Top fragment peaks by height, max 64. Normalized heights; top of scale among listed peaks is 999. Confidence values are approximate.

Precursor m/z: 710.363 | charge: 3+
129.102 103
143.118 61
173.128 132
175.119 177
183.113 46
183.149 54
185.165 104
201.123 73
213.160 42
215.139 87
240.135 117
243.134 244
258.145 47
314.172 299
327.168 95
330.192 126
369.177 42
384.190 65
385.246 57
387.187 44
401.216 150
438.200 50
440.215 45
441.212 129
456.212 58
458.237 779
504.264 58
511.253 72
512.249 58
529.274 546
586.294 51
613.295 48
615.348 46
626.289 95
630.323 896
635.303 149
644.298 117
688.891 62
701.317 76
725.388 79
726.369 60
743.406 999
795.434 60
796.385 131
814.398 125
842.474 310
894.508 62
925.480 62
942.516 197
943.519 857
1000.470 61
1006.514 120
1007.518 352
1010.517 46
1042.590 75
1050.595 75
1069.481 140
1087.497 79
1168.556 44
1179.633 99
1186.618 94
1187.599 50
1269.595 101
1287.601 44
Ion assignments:
173.128: VT-CO internal
175.119: y1
183.113: VT-H2O internal
185.165: VL-CO internal
201.123: VT internal
213.160: VL internal
215.139: LT internal
240.135: b2-H2O
243.134: IE internal
258.145: b2
327.168: TAGP internal
369.177: b3-H2O
384.190: y3-NH3
385.246: VLTA internal
387.187: b3
401.216: y3
440.215: b4-H2O
441.212: y4-NH3
458.237: y4
511.253: b5-H2O
512.249: y5-NH3
529.274: y5
613.295: y6-NH3
630.323: y6
635.303: b13-H2O^2
644.298: b6
701.317: b7
725.388: y7-H2O
726.369: y7-NH3
743.406: y7
796.385: b8-H2O
814.398: b8
842.474: y8
943.519: y9
1000.470: b10
1042.590: y10
1069.481: b11-H2O
1087.497: b11
1168.556: b12-H2O
1269.595: b13-H2O
1287.601: b13
Peptide call: EKEAADGIEGSVTVLTAGPER, probability 99%
Formula: C89H149N25O35
Monoisotopic mass: 2128.0648 Da
Matched intensity: 77%
Bond coverage: 15 of 20
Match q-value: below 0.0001
Protein match: Electron transfer flavoprotein subunit beta (etfB, P9WNG7)
Protein positions: 52-72
Taxon: Mycobacterium tuberculosis
Precursor neutral mass: 2128.067 Da

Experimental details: Organism(s): Mycobacterium tuberculosis H37Rv. The protease used was trypsin. For these measurements the instrument was Orbitrap Eclipse.